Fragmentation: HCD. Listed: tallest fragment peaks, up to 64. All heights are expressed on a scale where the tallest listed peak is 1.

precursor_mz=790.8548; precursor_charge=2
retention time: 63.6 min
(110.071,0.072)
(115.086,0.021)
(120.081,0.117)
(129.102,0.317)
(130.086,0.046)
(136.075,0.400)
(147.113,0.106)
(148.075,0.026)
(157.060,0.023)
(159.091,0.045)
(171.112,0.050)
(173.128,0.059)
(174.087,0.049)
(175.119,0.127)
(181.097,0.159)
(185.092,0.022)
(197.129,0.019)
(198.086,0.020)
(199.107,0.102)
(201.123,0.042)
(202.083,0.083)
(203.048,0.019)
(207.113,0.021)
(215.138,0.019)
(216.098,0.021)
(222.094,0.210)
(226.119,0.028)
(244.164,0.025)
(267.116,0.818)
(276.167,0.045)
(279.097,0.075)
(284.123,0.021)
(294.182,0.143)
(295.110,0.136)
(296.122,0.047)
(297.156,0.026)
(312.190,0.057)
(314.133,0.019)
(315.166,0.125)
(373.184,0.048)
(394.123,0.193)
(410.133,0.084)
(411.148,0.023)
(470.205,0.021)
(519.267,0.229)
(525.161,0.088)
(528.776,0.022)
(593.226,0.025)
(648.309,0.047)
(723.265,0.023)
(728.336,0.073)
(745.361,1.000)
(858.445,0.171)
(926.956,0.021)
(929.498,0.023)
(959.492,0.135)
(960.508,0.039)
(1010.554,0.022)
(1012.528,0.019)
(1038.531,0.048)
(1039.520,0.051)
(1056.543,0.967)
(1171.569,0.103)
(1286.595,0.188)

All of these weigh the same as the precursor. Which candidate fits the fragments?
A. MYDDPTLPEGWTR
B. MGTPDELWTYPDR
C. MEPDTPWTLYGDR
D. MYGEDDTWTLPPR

A, MYDDPTLPEGWTR. Matched b and y ions: 16 for A, 1 for B, 1 for C and 3 for D.

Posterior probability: 99%
Peak annotations: immonium Y at 136.075 | immonium W at 159.091 | internal PT-CO at 171.112 | y1 at 175.119 | internal PT-H2O at 181.097 | internal TL-H2O at 197.129 | internal PT at 199.107 | internal TL at 215.138 | a2 at 267.116 | y2 at 276.167 | internal YD at 279.097 | internal PEG at 284.123 | internal PTL-H2O at 294.182 | b2 at 295.110 | internal DPT-H2O at 296.122 | internal PTL at 312.190 | internal DPT at 314.133 | y6^2+ at 373.184 | internal YDD at 394.123 | b3 at 410.133 | internal PEGW at 470.205 | y4 at 519.267 | b4 at 525.161 | y9^2+ at 528.776 | y5 at 648.309 | b6 at 723.265 | y6-NH3 at 728.336 | y6 at 745.361 | y7 at 858.445 | y8 at 959.492 | y9-H2O at 1038.531 | y9-NH3 at 1039.520 | y9 at 1056.543 | y10 at 1171.569 | y11 at 1286.595